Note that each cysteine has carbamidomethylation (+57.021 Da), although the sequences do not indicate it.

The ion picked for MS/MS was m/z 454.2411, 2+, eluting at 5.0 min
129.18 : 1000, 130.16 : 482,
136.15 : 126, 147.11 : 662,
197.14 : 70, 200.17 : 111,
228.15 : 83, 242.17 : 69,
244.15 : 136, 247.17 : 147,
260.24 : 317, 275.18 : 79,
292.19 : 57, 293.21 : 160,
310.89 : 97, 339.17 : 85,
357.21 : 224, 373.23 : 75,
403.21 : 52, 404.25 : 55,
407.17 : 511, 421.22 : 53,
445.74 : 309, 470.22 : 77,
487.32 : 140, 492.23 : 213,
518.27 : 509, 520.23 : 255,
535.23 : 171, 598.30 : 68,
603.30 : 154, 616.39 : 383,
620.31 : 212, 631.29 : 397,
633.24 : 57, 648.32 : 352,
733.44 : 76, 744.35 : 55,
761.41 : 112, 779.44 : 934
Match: MKM(ox)KPEK - unlikely; or QMM(ox)LIQK - unlikely
Another sequence also explains some of the peaks.
Ion assignments (first sequence):
129.18 : 1000 y1-H2O, 130.16 : 482 unknown,
136.15 : 126 unknown, 147.11 : 662 y1,
197.14 : 70 unknown, 200.17 : 111 unknown,
228.15 : 83 unknown, 242.17 : 69 b2-H2O,
244.15 : 136 unknown, 247.17 : 147 unknown,
260.24 : 317 b2, 275.18 : 79 unknown,
292.19 : 57 unknown, 293.21 : 160 unknown,
310.89 : 97 unknown, 339.17 : 85 unknown,
357.21 : 224 unknown, 373.23 : 75 y3,
403.21 : 52 unknown, 404.25 : 55 unknown,
407.17 : 511 b3, 421.22 : 53 unknown,
445.74 : 309 unknown, 470.22 : 77 unknown,
487.32 : 140 unknown, 492.23 : 213 unknown,
518.27 : 509 b4-NH3, 520.23 : 255 unknown,
535.23 : 171 b4, 598.30 : 68 unknown,
603.30 : 154 unknown, 616.39 : 383 unknown,
620.31 : 212 unknown, 631.29 : 397 unknown,
633.24 : 57 unknown, 648.32 : 352 y5,
733.44 : 76 a6, 744.35 : 55 b6-NH3,
761.41 : 112 b6, 779.44 : 934 unknown

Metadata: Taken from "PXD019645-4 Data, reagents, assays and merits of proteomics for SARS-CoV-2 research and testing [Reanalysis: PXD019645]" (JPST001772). The protein sample was treated with trypsin for digestion. Instrument of acquisition: Orbitrap Fusion Lumos. Fragment masses are of low resolution, good to about 0.5 m/z.